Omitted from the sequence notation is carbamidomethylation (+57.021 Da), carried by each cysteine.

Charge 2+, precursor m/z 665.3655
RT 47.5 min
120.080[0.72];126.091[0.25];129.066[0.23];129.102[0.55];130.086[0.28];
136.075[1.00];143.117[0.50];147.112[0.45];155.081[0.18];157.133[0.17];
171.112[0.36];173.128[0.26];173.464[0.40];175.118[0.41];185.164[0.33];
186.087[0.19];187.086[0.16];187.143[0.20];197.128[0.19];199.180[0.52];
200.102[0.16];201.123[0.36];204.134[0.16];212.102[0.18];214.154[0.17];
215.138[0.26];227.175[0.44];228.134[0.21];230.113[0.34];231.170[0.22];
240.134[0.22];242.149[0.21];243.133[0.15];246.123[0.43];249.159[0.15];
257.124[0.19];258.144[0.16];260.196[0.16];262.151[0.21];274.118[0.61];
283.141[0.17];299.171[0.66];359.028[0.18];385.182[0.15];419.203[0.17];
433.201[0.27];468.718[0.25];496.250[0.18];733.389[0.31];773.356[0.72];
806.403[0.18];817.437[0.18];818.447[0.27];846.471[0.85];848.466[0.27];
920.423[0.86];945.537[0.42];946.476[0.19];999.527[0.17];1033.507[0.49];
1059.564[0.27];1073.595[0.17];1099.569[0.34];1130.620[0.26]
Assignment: GAAGGAVLCAELLK, near certain
Calculated monoisotopic mass: 1328.7122 Da | Explained intensity: 21% | Bonds covered: 8 of 13 | Observed mass: 1328.716 Da
Annotated peaks: b_2 129.066; y_1-H2O 129.102; y_1-NH3 130.086; y_1 147.112; b_3 200.102; b_4 257.124; y_2 260.196; b_6 385.182; y_6 733.389; y_7 846.471; y_8 945.537; y_10 1073.595; y_11 1130.620
Further peaks fit a co-eluting peptide: AVQLFGGYGYTR, charge 2, m/z 666.34; its peaks: b_2 171.112; y_1 175.118; b_3 299.171; y_4 496.250; y_7 773.356; y_8 920.423; y_9 1033.507

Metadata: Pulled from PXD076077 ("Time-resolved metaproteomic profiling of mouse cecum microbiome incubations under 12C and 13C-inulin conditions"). Proteolytic enzyme: trypsin. Instrument = Orbitrap Fusion; fragmentation = HCD.